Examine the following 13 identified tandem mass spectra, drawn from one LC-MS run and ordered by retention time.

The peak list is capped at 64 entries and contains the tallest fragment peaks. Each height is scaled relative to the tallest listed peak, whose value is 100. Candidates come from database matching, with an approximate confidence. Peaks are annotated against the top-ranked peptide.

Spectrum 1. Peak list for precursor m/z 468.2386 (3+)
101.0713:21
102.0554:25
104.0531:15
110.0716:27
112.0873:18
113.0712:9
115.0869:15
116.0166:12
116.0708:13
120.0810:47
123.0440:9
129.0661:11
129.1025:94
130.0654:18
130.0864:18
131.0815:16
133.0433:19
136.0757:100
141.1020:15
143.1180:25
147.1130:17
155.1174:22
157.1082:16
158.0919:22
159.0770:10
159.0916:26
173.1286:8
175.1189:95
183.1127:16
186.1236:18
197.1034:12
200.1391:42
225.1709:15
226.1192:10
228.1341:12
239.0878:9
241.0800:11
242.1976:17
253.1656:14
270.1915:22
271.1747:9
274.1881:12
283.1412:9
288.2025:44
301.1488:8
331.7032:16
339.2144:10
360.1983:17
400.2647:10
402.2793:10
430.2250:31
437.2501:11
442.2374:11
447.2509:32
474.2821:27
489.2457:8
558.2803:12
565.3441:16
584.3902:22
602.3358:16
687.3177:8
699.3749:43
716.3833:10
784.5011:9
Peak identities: 175.1189 [y1+]; 288.2025 [y2+]; 474.2821 [y3+]; 602.3358 [y4+]; 716.3833 [y5+]; 270.1915 [b2+]; 430.2250 [b3+]; 558.2803 [b4+]; 687.3177 [b5+]; 157.1082 [y1-H2O+]; 158.0919 [y1-NH3+]; 271.1747 [y2-NH3+]; 253.1656 [b2-NH3+]; 242.1976 [a2+]; 101.0713 [imm. Q]; 102.0554 [imm. E]; 112.0873 [imm. R-NH3]; 133.0433 [imm. C(cam)]; 159.0916 [imm. W]
Proposed sequence: RLC[Carbamidomethyl]QENQWLR, probability 0.99
Modified residues: carbamidomethylation on C3; Calculated monoisotopic mass: 1401.6936 Da; Share of listed intensity explained: 34%

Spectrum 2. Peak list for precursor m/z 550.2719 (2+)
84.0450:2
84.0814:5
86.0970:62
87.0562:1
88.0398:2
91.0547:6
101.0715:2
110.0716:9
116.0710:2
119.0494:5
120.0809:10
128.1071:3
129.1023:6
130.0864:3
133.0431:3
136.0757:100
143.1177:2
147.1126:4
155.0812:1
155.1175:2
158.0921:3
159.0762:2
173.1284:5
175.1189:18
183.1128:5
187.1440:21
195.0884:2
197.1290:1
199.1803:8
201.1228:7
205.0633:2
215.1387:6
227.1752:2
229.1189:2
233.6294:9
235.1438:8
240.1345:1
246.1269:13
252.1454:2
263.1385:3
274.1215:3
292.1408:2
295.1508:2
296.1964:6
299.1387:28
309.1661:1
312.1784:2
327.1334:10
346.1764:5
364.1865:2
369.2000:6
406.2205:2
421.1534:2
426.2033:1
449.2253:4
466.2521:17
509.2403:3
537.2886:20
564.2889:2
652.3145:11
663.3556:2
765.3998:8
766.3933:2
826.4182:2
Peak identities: 175.1189 [y1+]; 564.2889 [y5+]; 663.3556 [y6+]; 826.4182 [y7+]; 274.1215 [b2+]; 158.0921 [y1-NH3+]; 133.0431 [a1+]; 246.1269 [a2+]; 235.1438 [int(YV-CO)]; 263.1385 [int(YV)]; 84.0450 [imm. Q-NH3]; 86.0970 [imm. L/I]; 101.0715 [imm. Q]; 120.0809 [imm. F]; 136.0757 [imm. Y]
Proposed sequence: C[Carbamidomethyl]LYVFGGQR, probability 0.95
Modified residues: carbamidomethylation on C1; Calculated monoisotopic mass: 1098.5280 Da; Share of listed intensity explained: 48%

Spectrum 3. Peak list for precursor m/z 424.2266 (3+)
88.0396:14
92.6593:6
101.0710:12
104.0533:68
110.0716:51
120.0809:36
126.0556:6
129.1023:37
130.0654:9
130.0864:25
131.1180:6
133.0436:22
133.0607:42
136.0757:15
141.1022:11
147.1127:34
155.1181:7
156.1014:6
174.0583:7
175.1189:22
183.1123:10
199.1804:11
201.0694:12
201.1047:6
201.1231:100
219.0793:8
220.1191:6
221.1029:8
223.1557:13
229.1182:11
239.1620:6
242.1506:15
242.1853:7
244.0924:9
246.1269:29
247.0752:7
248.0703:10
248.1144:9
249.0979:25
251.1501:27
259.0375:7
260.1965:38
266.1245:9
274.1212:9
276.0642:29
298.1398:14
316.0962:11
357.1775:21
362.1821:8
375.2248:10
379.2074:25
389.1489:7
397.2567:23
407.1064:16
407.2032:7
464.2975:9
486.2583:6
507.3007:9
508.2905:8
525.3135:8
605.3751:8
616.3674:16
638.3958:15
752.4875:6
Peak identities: 147.1127 [y1+]; 260.1965 [y2+]; 397.2567 [y3+]; 525.3135 [y4+]; 638.3958 [y5+]; 247.0752 [b2+]; 407.1064 [b3+]; 129.1023 [y1-H2O+]; 130.0864 [y1-NH3+]; 242.1853 [y2-H2O+]; 507.3007 [y4-H2O+]; 508.2905 [y4-NH3+]; 219.0793 [a2+]; 379.2074 [int(LQH)]; 389.1489 [int(DC[Carbamidomethyl]L)]; 88.0396 [imm. D]; 101.0710 [imm. Q]; 104.0533 [imm. M]; 110.0716 [imm. H]; 133.0436 [imm. C(cam)]
Proposed sequence: MDC[Carbamidomethyl]LLLQHLK, probability 0.99
Modified residues: carbamidomethylation on C3; Calculated monoisotopic mass: 1269.6573 Da; Share of listed intensity explained: 40%

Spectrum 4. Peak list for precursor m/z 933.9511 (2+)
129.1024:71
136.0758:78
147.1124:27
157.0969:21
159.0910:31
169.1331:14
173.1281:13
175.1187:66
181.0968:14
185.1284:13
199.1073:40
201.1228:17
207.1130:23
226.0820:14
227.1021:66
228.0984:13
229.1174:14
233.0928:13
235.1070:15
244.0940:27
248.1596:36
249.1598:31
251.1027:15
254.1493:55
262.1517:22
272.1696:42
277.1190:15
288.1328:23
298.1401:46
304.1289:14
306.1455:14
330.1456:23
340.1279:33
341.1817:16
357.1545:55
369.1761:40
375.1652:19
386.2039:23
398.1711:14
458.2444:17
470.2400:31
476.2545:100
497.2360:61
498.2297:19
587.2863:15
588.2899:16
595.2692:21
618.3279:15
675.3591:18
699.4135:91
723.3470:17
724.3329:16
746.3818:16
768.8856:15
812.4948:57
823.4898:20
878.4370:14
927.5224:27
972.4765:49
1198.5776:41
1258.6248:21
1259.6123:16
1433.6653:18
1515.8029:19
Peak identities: 147.1124 [y1+]; 248.1596 [y2+]; 476.2545 [y4+]; 675.3591 [y6+]; 746.3818 [y7+]; 972.4765 [y9+]; 1198.5776 [y11+]; 129.1024 [y1-H2O+]; 458.2444 [y4-H2O+]; 587.2863 [y5-NH3+]; 254.1493 [b3-H2O+]; 298.1401 [int(PEA)]; 330.1456 [int(PMT)]; 369.1761 [int(PEAA)]; 398.1711 [int(YSF)]; 497.2360 [int(PEAAQ)]; 595.2692 [int(PEPEAA)]; 136.0758 [imm. Y]
Proposed sequence: ASLYSFPEPEAAQPMTK, probability 0.90
Modified residues: none; Calculated monoisotopic mass: 1865.8870 Da; Share of listed intensity explained: 39%

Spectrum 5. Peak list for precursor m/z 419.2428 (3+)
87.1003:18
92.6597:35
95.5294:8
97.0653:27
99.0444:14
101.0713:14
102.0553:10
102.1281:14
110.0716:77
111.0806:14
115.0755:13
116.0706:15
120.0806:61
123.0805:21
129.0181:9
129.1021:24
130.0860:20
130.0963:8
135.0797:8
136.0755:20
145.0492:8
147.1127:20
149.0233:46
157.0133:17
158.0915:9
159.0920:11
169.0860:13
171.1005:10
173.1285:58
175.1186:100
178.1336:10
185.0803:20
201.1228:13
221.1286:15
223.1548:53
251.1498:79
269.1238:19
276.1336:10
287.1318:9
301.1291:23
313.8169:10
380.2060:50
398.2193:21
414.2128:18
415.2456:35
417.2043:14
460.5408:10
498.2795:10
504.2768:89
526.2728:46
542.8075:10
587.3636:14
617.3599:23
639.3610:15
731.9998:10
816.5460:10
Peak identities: 175.1186 [y1+]; 504.2768 [y4+]; 617.3599 [y5+]; 251.1498 [b2+]; 398.2193 [b3+]; 526.2728 [b4+]; 639.3610 [b5+]; 158.0915 [y1-NH3+]; 287.1318 [y2-NH3+]; 380.2060 [b3-H2O+]; 223.1548 [a2+]; 498.2795 [a4+]; 173.1285 [int(LS-CO)]; 201.1228 [int(LS)]; 276.1336 [int(FQ)]; 101.0713 [imm. Q]; 102.0553 [imm. E]; 110.0716 [imm. H]; 120.0806 [imm. F]
Proposed sequence: HLFQLLSIER, probability 0.99
Modified residues: none; Calculated monoisotopic mass: 1254.7085 Da; Share of listed intensity explained: 55%

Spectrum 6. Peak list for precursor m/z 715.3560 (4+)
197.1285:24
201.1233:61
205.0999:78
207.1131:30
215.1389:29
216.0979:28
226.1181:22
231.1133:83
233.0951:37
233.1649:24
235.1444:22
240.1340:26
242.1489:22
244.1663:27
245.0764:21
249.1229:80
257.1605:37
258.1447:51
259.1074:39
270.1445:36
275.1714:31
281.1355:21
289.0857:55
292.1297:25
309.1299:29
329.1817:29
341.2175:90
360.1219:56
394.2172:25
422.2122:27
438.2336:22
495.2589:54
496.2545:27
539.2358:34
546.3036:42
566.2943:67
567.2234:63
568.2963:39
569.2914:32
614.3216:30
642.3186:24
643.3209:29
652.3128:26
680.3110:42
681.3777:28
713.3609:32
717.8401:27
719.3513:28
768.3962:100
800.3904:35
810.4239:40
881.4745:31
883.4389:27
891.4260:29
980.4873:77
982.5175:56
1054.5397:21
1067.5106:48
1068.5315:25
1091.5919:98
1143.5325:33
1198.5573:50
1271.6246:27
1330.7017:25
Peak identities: 275.1714 [y2+]; 438.2336 [y3+]; 495.2589 [y4+]; 566.2943 [y5+]; 713.3609 [y6+]; 800.3904 [y7+]; 1143.5325 [y10+]; 1271.6246 [y11+]; 257.1605 [y2-H2O+]; 258.1447 [y2-NH3+]; 259.1074 [b2-H2O+]; 680.3110 [b7-H2O+]; 249.1229 [a2+]; 292.1297 [int(AGY)]; 309.1299 [int(GGGH)]
Proposed sequence: EFGGGHIKDELFGTVKDDLSFAGYQK, probability 0.90
Modified residues: none; Calculated monoisotopic mass: 2857.3923 Da; Share of listed intensity explained: 24%

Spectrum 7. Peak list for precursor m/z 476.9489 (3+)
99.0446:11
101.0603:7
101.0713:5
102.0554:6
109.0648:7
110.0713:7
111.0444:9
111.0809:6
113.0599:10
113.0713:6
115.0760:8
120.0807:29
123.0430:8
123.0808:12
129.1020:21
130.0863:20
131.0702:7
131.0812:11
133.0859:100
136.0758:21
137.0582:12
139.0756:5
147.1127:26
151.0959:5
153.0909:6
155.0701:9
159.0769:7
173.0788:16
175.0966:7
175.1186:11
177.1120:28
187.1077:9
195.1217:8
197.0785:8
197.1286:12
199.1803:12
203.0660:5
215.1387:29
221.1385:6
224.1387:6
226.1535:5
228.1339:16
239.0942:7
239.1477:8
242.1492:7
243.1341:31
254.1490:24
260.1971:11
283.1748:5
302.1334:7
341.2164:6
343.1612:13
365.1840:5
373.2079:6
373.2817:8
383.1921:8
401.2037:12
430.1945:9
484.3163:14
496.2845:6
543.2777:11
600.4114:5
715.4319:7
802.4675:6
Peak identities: 147.1127 [y1+]; 260.1971 [y2+]; 373.2817 [y3+]; 600.4114 [y5+]; 715.4319 [y6+]; 802.4675 [y7+]; 159.0769 [b2+]; 401.2037 [b4+]; 129.1020 [y1-H2O+]; 130.0863 [y1-NH3+]; 484.3163 [y4-NH3+]; 254.1490 [b3-H2O+]; 383.1921 [b4-H2O+]; 131.0812 [a2+]; 373.2079 [a4+]; 302.1334 [int(SDV)]; 341.2164 [int(VQL)]; 343.1612 [int(DVQ)]; 430.1945 [int(SDVQ)]; 101.0713 [imm. Q]; 102.0554 [imm. E]
Proposed sequence: GTIEILSDVQLIK, probability 0.99
Modified residues: none; Calculated monoisotopic mass: 1427.8235 Da; Share of listed intensity explained: 30%

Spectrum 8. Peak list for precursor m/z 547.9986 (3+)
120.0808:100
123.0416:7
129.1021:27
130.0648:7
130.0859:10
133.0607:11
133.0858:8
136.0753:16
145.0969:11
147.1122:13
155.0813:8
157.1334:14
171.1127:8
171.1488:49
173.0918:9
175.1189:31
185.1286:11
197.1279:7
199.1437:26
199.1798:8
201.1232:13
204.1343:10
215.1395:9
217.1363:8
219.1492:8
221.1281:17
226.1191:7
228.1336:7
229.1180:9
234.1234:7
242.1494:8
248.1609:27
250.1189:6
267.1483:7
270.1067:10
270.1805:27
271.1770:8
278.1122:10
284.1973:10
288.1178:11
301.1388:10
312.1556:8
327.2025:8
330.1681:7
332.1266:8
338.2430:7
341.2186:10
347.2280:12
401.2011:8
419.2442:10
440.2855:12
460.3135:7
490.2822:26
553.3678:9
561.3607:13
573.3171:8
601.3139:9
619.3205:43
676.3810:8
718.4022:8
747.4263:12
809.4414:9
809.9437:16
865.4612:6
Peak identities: 147.1122 [y1+]; 248.1609 [y2+]; 347.2280 [y3+]; 460.3135 [y4+]; 561.3607 [y5+]; 676.3810 [y6+]; 747.4263 [y7+]; 199.1437 [b2+]; 270.1805 [b3+]; 553.3678 [b6+]; 129.1021 [y1-H2O+]; 130.0859 [y1-NH3+]; 171.1488 [a2+]; 228.1336 [int(GVA)]; 270.1067 [int(ADT-H2O)]; 284.1973 [int(VAL)]; 288.1178 [int(ADT)]; 312.1556 [int(DTL-H2O)]; 330.1681 [int(DTL)]; 341.2186 [int(IGVA)]; 401.2011 [int(ADTL)]
Proposed sequence: VVALIGVATAADTLVTK, probability 0.99
Modified residues: none; Calculated monoisotopic mass: 1640.9713 Da; Share of listed intensity explained: 36%

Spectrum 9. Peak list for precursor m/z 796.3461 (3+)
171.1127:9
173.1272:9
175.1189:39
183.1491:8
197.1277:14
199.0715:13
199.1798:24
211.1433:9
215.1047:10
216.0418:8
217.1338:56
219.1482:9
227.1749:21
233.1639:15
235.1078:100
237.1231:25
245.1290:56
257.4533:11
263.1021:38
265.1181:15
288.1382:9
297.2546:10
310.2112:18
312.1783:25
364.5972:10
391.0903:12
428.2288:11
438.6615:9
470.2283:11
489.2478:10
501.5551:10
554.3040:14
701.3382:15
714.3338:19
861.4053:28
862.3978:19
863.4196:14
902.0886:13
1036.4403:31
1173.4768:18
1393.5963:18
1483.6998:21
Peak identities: 175.1189 [y1+]; 312.1783 [y2+]; 554.3040 [y4+]; 714.3338 [y5+]; 861.4053 [y6+]; 1393.5963 [y11+]; 263.1021 [b2+]; 235.1078 [a2+]; 391.0903 [int(C[Carbamidomethyl]DD)]
Proposed sequence: DFLPFVC[Carbamidomethyl]DDC[Carbamidomethyl]SGIFC[Carbamidomethyl]LEHR, probability 0.90
Modified residues: carbamidomethylation on C7, carbamidomethylation on C10 and carbamidomethylation on C15; Calculated monoisotopic mass: 2386.0181 Da; Share of listed intensity explained: 35%

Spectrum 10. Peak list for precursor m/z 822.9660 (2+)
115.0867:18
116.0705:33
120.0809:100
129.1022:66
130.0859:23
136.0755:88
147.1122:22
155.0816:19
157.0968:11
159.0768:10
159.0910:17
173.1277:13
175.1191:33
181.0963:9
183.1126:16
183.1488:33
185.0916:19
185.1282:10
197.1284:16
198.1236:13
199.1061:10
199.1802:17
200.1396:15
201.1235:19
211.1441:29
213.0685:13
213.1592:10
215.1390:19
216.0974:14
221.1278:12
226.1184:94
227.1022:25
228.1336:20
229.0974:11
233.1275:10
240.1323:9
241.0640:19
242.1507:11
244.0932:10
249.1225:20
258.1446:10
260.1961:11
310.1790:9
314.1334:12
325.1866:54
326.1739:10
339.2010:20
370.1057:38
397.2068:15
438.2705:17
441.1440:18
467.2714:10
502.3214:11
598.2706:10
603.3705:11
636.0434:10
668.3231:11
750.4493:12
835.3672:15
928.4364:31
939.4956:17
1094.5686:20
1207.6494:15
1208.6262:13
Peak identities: 147.1122 [y1+]; 260.1961 [y2+]; 502.3214 [y4+]; 603.3705 [y5+]; 1094.5686 [y9+]; 1207.6494 [y10+]; 211.1441 [b2+]; 339.2010 [b3+]; 438.2705 [b4+]; 129.1022 [y1-H2O+]; 130.0859 [y1-NH3+]; 183.1488 [a2+]; 325.1866 [int(PQV)]; 120.0809 [imm. F]
Proposed sequence: IPQVLSQEFTELLK, probability 0.99
Modified residues: none; Calculated monoisotopic mass: 1643.9134 Da; Share of listed intensity explained: 32%

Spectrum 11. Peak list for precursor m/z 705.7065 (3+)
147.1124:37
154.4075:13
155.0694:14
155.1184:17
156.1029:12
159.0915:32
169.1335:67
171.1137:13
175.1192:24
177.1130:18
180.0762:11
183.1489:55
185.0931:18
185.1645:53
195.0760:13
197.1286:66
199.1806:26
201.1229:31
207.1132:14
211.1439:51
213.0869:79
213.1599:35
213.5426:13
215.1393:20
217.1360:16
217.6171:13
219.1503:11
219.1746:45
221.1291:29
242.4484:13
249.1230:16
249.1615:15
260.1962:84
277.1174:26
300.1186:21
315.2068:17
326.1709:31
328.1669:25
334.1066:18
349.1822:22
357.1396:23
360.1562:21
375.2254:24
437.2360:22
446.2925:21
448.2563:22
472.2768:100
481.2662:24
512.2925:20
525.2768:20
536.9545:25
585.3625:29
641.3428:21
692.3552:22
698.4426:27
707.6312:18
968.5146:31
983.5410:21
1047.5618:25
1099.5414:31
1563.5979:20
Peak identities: 147.1124 [y1+]; 260.1962 [y2+]; 375.2254 [y3+]; 472.2768 [y4+]; 585.3625 [y5+]; 698.4426 [y6+]; 213.1599 [b2+]; 185.1645 [a2+]; 300.1186 [int(DPS)]; 326.1709 [int(IPD)]; 357.1396 [int(PSDG)]
Proposed sequence: IVFENPDPSDGFVLIPDLK, probability 0.90
Modified residues: none; Calculated monoisotopic mass: 2114.0936 Da; Share of listed intensity explained: 27%

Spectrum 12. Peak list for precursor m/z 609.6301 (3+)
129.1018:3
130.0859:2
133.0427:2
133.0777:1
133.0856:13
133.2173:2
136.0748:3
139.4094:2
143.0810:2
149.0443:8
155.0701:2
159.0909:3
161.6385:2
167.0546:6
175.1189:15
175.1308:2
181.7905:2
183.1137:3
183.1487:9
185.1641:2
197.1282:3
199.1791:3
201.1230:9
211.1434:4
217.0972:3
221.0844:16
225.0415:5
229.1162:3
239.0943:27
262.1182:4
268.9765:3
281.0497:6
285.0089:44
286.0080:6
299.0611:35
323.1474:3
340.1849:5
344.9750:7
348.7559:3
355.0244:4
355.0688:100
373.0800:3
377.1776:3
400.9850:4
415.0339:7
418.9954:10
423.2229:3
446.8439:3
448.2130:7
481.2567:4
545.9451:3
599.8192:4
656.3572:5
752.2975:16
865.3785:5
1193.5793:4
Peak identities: 175.1189 [y1+]; 377.1776 [y3+]; 448.2130 [y4+]; 752.2975 [y7+]; 865.3785 [y8+]; 262.1182 [b2+]; 133.0427 [imm. C(cam)]
Proposed sequence: FNPIETFLLGSC[Carbamidomethyl]ASDR, probability 0.90
Modified residues: carbamidomethylation on C12; Calculated monoisotopic mass: 1825.8669 Da; Share of listed intensity explained: 11%

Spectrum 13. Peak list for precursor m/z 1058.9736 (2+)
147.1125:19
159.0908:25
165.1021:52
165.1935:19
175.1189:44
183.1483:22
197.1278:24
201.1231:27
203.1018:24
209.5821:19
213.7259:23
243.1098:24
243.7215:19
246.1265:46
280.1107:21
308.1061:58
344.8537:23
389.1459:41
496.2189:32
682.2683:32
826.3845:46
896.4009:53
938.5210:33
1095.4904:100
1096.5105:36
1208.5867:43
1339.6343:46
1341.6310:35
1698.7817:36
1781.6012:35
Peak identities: 175.1189 [y1+]; 896.4009 [y7+]; 1095.4904 [y9+]; 1208.5867 [y10+]; 1339.6343 [y11+]; 308.1061 [b2+]; 280.1107 [a2+]; 243.1098 [int(NGA)]; 389.1459 [int(C[Carbamidomethyl]ID)]; 159.0908 [imm. W]
Proposed sequence: FC[Carbamidomethyl]IDNGAMIAQAGWEMFR, probability 0.90
Modified residues: carbamidomethylation on C2; Calculated monoisotopic mass: 2115.9329 Da; Share of listed intensity explained: 43%

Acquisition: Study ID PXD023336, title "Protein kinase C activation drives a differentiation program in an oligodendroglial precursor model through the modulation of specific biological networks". The sample was sourced from Homo sapiens. Recorded for this sample: strain: MO3.13 oligodendroglial cell line; material: cells; treatment: untreated control; medium: DMEM high glucose with 10% FBS. Proteolytic enzyme: trypsin. Acquisition: HCD on Q Exactive.